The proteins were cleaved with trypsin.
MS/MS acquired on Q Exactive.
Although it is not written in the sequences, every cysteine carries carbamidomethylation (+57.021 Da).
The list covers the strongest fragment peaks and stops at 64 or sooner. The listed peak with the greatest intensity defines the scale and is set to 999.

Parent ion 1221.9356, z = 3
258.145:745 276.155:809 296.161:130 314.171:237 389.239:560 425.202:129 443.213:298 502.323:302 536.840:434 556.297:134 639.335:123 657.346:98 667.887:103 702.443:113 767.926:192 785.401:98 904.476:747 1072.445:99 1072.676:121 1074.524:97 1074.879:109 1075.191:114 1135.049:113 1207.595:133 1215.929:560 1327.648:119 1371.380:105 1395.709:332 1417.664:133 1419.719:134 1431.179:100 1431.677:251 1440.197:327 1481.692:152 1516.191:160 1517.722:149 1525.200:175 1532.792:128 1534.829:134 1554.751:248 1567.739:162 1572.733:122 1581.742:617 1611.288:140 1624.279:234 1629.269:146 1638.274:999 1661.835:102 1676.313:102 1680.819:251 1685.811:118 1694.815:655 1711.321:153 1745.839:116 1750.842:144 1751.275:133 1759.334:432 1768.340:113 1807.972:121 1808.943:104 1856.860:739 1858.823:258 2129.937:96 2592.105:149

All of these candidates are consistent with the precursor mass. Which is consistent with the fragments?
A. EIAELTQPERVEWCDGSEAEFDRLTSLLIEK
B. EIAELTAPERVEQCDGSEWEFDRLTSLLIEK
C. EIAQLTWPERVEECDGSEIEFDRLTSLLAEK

The peptide is EIAELTQPERVEWCDGSEAEFDRLTSLLIEK (A). b and y ion matches: 32 for A, 22 for B and 11 for C.

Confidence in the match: 0.99
Interpreted peaks: 258.145 is y2-H2O, 276.155 is y2, 296.161 is b3-H2O, 314.171 is b3, 389.239 is y3, 425.202 is b4-H2O, 443.213 is b4, 502.323 is y4, 536.840 is y9^2+, 556.297 is b5, 639.335 is b6-H2O, 657.346 is b6, 667.887 is y11^2+, 702.443 is y6, 767.926 is y13^2+, 785.401 is b7, 904.476 is y16^2+, 1072.676 is y9, 1135.049 is y19^2+, 1215.929 is precursor-H2O^3+, 1395.709 is b12, 1431.179 is b24^2+, 1431.677 is y24-NH3^2+, 1440.197 is y24^2+, 1481.692 is b25^2+, 1516.191 is b26-H2O^2+, 1525.200 is b26^2+, 1534.829 is y13, 1554.751 is y26^2+, 1572.733 is b27-H2O^2+, 1581.742 is b27^2+, 1611.288 is y27^2+, 1629.269 is b28-H2O^2+, 1638.274 is b28^2+, 1685.811 is b29-H2O^2+, 1694.815 is b29^2+, 1711.321 is y29^2+, 1750.842 is b30-NH3^2+, 1759.334 is b30^2+, 1807.972 is y16, 1856.860 is b15, 2129.937 is b18, 2592.105 is b22